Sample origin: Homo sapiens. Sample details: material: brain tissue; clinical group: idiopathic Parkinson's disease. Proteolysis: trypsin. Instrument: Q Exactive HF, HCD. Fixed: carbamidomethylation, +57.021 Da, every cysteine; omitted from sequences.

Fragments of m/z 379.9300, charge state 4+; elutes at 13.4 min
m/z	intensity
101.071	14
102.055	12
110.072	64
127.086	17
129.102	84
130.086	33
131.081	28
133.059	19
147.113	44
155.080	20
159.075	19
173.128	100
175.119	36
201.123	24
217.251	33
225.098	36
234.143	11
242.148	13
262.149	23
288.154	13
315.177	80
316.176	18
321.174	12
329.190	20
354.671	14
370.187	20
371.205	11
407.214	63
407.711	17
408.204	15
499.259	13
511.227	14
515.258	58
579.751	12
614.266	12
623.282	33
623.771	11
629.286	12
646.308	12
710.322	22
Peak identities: y1 (147.113), y2 (234.143), y3 (321.174), y4 (408.204), y7 (710.322), y10^2+ (511.227), y11^2+ (579.751), y12^2+ (623.282), b2 (159.075), y1-18 (129.102), y1-17 (130.086), y12-18^2+ (614.266), a2 (131.081), internal SLS (288.154), immonium Q (101.071), immonium H (110.072)
Peptide call: ASLSHSSHSSQSSSK, 99%
Modifications: none
Calculated mass: 1515.6914 Da
Bonds covered: 9 of 14
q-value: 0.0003
Protein: Calcium-activated potassium channel subunit alpha-1 (KCNMA1, Q12791)
Residues: 1187-1201
Stretches of unproven order: A1-S2, S6-H8, S9-Q11